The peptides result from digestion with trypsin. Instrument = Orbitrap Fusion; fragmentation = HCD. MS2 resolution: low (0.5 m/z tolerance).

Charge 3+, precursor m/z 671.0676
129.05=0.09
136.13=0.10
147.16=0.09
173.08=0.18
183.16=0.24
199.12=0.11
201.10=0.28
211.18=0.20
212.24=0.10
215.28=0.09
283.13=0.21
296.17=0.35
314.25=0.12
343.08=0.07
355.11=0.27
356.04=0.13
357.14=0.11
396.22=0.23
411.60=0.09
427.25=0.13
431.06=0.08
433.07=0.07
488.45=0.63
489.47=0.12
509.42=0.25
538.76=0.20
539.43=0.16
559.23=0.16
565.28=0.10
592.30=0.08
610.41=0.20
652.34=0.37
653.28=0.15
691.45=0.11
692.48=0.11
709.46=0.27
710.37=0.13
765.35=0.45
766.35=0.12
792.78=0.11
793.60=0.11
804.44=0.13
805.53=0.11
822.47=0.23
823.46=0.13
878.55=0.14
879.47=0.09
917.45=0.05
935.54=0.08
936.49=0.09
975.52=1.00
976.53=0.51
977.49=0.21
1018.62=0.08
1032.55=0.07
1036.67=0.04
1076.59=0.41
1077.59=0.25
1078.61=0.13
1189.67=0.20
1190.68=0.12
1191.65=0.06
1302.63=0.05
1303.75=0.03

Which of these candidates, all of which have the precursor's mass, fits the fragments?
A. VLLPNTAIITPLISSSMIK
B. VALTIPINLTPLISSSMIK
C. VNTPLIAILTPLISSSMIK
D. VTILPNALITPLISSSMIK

VTILPNALITPLISSSMIK (D). The number of matched b and y ions is 16 for A, 15 for B, 16 for C and 20 for D.

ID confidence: 99%
Annotation:
y1-H2O 129.05
y1 147.16
a2 173.08
b2-H2O 183.16
b2 201.10
y5^2 283.13
b3-H2O 296.17
b3 314.25
b4 427.25
y9^2 488.45
y10^2 538.76
y5 565.28
a6 610.41
y6 652.34
y6 iso1 653.28
b7-H2O 691.45
b7-NH3 692.48
b7 709.46
b7 iso1 710.37
y7 765.35
y7 iso1 766.35
b8-H2O 804.44
b8 822.47
b8 iso1 823.46
y8 878.55
y8 iso1 879.47
b9-H2O 917.45
b9 935.54
y9 975.52
y9 iso1 976.53
b10-H2O 1018.62
b10 1036.67
y10 1076.59
y10 iso1 1077.59
y11 1189.67
y11 iso1 1190.68
y12 1302.63
y12 iso1 1303.75